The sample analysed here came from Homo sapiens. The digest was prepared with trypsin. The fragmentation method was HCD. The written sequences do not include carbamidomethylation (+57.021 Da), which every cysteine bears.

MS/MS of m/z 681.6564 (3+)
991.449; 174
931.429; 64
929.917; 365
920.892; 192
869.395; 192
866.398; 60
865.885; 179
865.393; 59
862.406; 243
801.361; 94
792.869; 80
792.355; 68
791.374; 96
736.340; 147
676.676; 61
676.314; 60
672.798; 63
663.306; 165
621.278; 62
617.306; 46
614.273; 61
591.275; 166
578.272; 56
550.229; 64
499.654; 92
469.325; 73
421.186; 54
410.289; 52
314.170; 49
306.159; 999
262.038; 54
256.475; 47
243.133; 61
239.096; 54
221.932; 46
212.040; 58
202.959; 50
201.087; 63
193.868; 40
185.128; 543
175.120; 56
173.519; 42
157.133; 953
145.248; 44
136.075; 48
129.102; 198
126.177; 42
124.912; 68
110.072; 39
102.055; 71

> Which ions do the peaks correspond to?
* 175.12 = y1+ +R
* 306.16 = y2+ +M
* 421.19 = y3+ +D
* 550.23 = y4+ +Q(+0.98)
* 663.31 = y5+ +I
* 791.37 = y6+ +Q
* 862.41 = y7+ +A
* 991.45 = y8+ +E
* 865.39 = y14++
* 929.92 = y15++ +E
* 185.13 = b2+ +AL
* 314.17 = b3+ +E
* 591.28 = b10++
* 869.40 = b15++
* 792.36 = y13-NH3++
* 157.13 = a2+
* 201.09 = int. EA
* 243.13 = int. LE
* 102.06 = E immonium
* 110.07 = H immonium

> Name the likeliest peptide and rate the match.
1. ALEEETKNHEAQIQ(+0.98)DMR	near certain, 99%

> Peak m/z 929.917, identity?
The peak at m/z 929.917 belongs to y15++, i.e. the last 15 residues (EEETKNHEAQIQDMR), charge 2+.